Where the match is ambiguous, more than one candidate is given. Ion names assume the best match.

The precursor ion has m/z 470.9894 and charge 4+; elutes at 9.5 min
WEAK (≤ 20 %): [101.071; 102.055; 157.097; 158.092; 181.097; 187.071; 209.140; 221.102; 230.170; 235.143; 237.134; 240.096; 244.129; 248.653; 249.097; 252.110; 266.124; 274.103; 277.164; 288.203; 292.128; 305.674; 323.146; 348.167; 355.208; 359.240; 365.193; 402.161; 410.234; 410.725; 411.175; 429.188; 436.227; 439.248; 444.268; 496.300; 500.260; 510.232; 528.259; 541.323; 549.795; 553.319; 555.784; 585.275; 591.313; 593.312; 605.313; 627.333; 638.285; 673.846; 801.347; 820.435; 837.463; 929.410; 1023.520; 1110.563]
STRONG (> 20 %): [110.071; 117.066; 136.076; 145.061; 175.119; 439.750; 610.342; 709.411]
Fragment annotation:
- y1 +R, 175.119
- y2 +I, 288.203
- y3 +A, 359.240
- y4 +H, 496.300
- y4^2, 248.653
- y5 +G, 553.319
- y5^2, 277.164
- y6 +G, 610.342
- y6^2, 305.674
- y7 +V, 709.411
- y7^2, 355.208
- y8 +Q, 837.463
- y11 +SGE, 1110.563
- y11^2, 555.784
- y12^2 +V, 605.313
- y13^2 +H, 673.846
- b2 +SG, 145.061
- b3 +V, 244.129
- y1-NH3, 158.092
- y6-NH3, 593.312
- y8-NH3, 820.435
- y8-NH3^2, 410.725
- a2, 117.066
- internal GV, 157.097
- internal GE, 187.071
- internal HV-CO, 209.140
- internal HV, 237.134
- internal GGH, 252.110
- internal QH, 266.124
- internal SGE, 274.103
- internal YQ, 292.128
- internal GGHA, 323.146
- internal QHV, 365.193
- internal SGEQ, 402.161
- internal YQH, 429.188
- internal VYQH, 528.259
- imm(Q), 101.071
- imm(E), 102.055
- imm(H), 110.071
- imm(Y), 136.076
Peptide: SGVYQHVSGEQVGGHAIR [near certain, 99%]
Mods: none
Chemical formula: C80H125N27O26
Theoretical neutral mass: 1879.9289 Da
Matched intensity: 71%
Bonds covered: 13 of 17
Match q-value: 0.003
From protein: Cathepsin B (CTSB, P43233)
Stretches of unproven order: S1-G2, Y4-Q5, S8-E10

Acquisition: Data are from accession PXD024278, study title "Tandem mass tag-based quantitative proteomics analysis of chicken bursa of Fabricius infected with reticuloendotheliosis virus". This sample is of Gallus gallus origin. The sample: strain: specific-pathogen-free chicken; material: bursa of Fabricius; fraction: 5. The digesting enzyme was trypsin. Fragmentation: HCD; instrument: Q Exactive Plus.